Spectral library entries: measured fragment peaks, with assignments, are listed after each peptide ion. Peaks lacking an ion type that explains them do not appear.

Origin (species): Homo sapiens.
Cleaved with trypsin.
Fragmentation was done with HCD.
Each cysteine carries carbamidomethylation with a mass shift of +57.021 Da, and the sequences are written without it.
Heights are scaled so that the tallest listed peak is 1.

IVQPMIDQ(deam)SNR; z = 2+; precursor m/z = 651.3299
175.119 0.024 y1
185.165 0.231 a2
201.106 0.021 int(PM-CO)
213.160 0.158 b2
228.135 0.051 int(VQ)
229.101 0.028 int(PM)
341.219 0.116 b3
376.196 0.054 y3
481.225 0.090 y8²⁺
505.238 0.121 y4
536.249 0.280 y9-H2O²⁺
620.265 0.194 y5
733.347 0.103 y6
864.390 0.072 y7
944.415 0.028 y8-NH3
961.443 1.000 y8
1072.477 0.082 y9-NH3
1089.500 0.092 y9
1188.566 0.010 y10
Certainty: good

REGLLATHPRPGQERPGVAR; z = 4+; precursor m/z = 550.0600
110.071 0.232 imm H
112.087 0.039 imm R-NH3
157.108 0.035 y1-H2O
175.119 0.113 y1
328.203 0.066 y6²⁺
439.745 0.046 b8²⁺
440.581 0.074 y12³⁺
456.256 0.033 b4
499.298 0.205 y5
533.791 0.119 y10²⁺
543.629 0.028 y15³⁺
545.555 0.056 parent-H2O⁴⁺
545.800 0.885 parent-NH3⁴⁺
546.050 1.000 parent-NH3⁴⁺ 13C
566.324 0.032 b10²⁺
566.976 0.133 b15³⁺
569.340 0.035 b5
581.324 0.024 y16³⁺
638.025 0.078 y18³⁺
640.378 0.051 b6
651.359 0.026 b18³⁺
651.854 0.377 y12-NH3²⁺
660.366 0.053 y12²⁺
675.036 0.110 b19³⁺
681.039 0.173 y19³⁺
713.430 0.026 a7
720.383 0.051 y13-NH3²⁺
723.414 0.055 b7-H2O
741.425 0.120 b7
771.909 0.057 b14²⁺
779.416 0.022 y14²⁺
806.425 0.028 y15-NH3²⁺
878.483 0.074 b8
Certainty: good